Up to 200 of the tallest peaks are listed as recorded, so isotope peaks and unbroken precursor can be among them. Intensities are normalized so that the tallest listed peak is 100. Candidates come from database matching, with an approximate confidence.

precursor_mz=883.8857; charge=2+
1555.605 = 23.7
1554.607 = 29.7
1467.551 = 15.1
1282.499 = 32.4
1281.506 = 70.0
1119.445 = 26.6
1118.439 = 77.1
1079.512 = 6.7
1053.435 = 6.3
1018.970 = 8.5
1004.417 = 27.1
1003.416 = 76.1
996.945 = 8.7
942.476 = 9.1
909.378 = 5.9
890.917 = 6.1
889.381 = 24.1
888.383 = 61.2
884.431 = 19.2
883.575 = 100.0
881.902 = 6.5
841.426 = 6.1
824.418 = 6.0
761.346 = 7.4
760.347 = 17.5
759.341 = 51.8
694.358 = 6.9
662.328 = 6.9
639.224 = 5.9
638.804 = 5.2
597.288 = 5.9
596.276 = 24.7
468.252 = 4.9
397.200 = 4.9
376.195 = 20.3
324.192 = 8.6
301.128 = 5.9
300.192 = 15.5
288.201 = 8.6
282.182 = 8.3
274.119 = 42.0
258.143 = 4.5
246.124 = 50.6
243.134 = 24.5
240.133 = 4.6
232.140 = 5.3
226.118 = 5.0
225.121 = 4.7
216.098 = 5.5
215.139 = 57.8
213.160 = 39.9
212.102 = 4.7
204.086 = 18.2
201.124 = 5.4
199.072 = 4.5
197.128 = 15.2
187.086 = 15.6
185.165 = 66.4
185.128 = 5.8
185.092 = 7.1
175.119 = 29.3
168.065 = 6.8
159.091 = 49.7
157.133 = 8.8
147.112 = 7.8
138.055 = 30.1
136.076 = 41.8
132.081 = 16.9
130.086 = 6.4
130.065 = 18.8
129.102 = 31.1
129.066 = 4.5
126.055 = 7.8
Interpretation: LVSWYDN(deam)EYGYSNR
Est. probability: 0.99
Modified residues: deamidation on N7; Calculated mass: 1765.7584 Da; Mass error: -0.9 ppm; Intensity explained: 61%; Cleavages seen: 10 of 13; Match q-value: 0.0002; Protein match: Glyceraldehyde-3-phosphate dehydrogenase (DPMN_123012, A0A9D4GTI0); Taxon: Dreissena polymorpha; Residues whose order the peaks leave open: L1-V2, G10-Y11, S12-N13
Identified fragments:
immonium Y	136.08
immonium W	159.09
y1	175.12
a2	185.17
b2	213.16
internal SW-CO	246.12
internal SW	274.12
b3-H2O	282.18
b3	300.19
y3	376.20
y5	596.28
y6	759.34
y6 M+1	760.35
y6 M+2	761.35
y7	888.38
y7 M+1	889.38
y8	1003.42
y8 M+1	1004.42
y9	1118.44
y9 M+1	1119.45
y10	1281.51
y10 M+1	1282.50
y12	1554.61
y12 M+1	1555.61

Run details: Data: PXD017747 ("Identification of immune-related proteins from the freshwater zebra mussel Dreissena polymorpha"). The sample was prepared from Dreissena polymorpha. Proteins were cut into peptides with trypsin. Spectrometer: Q Exactive HF.